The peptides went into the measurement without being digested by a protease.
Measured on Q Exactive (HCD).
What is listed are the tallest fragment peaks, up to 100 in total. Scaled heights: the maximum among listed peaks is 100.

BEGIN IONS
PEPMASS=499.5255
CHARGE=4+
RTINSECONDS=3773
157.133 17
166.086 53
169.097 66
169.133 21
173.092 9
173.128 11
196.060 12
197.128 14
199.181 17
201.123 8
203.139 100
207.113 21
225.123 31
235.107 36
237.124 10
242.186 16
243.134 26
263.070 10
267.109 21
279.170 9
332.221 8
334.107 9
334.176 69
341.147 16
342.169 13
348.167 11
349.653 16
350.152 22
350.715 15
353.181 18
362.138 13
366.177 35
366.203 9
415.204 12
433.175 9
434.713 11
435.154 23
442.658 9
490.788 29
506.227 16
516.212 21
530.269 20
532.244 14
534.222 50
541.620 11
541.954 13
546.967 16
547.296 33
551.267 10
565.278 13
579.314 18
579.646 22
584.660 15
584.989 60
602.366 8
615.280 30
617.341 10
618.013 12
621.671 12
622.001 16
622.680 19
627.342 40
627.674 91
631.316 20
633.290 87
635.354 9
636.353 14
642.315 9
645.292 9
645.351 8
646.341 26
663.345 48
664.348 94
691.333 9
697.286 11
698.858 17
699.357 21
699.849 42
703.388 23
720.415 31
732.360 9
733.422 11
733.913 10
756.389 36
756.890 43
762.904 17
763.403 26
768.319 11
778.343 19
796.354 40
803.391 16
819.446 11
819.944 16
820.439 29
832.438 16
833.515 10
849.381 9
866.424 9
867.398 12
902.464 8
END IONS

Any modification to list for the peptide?
Yes, acetylation on the N-terminus.

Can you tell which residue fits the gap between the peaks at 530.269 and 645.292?
The interval measures 115.023 and matches aspartate (D), residue mass 115.027.

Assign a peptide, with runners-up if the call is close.
1. [Acetyl]-SILKIHAREIFDSRGNP, very strong

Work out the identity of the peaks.
  225.123 b2-H2O
  243.134 b2
  530.269 y5
  547.296 y14+++
  584.989 y15+++
  602.366 b10++
  622.680 y16+++
  627.342 b16+++
  631.316 y11++
  645.292 y6
  691.333 y12-NH3++
  699.849 y12++
  733.422 b12++
  756.389 y13++
  756.890 y13++ 13C
  820.439 y14++

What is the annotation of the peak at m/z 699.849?
It is y12++ at m/z 699.849: the last 12 residues (HAREIFDSRGNP), charge 2+.